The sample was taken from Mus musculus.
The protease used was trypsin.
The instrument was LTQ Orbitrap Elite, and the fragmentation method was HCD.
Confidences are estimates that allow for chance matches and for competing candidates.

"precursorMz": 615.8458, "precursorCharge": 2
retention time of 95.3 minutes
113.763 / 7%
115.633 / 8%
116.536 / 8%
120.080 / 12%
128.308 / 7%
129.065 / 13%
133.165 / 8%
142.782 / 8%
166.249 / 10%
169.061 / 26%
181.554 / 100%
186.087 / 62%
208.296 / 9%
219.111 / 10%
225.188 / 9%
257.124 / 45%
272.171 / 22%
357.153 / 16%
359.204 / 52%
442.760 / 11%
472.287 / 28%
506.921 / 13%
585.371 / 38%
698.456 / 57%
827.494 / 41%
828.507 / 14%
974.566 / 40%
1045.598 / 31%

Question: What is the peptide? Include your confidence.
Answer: GQAFELILSPR
Conf.: 99%
Other candidates: none

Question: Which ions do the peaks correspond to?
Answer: {"y2+": 272.171, "y3+": 359.204, "y4+": 472.287, "y5+": 585.371, "y6+": 698.456, "y7+": 827.494, "y8+": 974.566, "y9+": 1045.598, "b2+": 186.087, "b3+": 257.124, "b2-NH3+": 169.061, "internal-AF": 219.111, "imm. F": 120.080}

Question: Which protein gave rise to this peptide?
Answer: Stathmin (Stmn1, P54227), residues 17 to 27.